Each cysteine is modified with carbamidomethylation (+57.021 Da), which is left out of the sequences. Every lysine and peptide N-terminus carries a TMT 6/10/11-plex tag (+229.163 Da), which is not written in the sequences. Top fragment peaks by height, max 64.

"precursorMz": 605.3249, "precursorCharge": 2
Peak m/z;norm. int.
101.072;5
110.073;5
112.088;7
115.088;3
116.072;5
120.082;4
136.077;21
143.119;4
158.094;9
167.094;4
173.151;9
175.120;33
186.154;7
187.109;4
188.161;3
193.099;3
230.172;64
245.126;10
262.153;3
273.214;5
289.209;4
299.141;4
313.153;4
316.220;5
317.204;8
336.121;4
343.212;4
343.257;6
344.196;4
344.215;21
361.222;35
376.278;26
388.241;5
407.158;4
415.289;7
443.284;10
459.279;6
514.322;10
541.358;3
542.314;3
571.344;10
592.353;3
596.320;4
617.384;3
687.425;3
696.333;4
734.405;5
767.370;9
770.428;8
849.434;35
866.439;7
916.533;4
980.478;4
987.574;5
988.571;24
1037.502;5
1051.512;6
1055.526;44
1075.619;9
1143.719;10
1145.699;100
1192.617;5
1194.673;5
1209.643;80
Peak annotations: 112.088: R-NH3 immonium; 136.077: Y immonium; 158.094: y1-NH3; 175.120: y1; 230.172: intact tag; 245.126: y2-NH3; 262.153: y2; 316.220: a1; 336.121: internal-GYD; 343.212: y3-H2O; 344.196: y3-NH3; 344.215: b1; 361.222: y3; 407.158: internal-AGYD; 415.289: a2; 443.284: b2; 514.322: b3; 571.344: b4; 596.320: p-H2O(2+); 696.333: y6; 734.405: b5; 767.370: y7; 849.434: b6; 866.439: y8; 1209.643: p
Best match: NVAGYDVSR
P(correct): 99%
Mods: only the fixed ones
Chemical formula: C49[13C]4H85N14[15N]O17
Intensity explained: 52%
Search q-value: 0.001
Source protein: 2-Hydroxy-acid oxidase, FAD-binding subunit (glcE, Q0K750)
Residues: 145-153
Protein's organism: Cupriavidus necator
Observed mass: 1208.635 Da
Residues whose order the peaks leave open: none

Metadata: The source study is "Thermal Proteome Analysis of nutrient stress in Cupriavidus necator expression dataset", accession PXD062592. The sample was taken from Cupriavidus necator H16. Sample conditions: strain: H16; material: cells. Proteins were cut into peptides with trypsin. The instrument used was Q Exactive. Peaks come from MaxQuant's processed lists, in which most multiply charged fragments are given as 1+.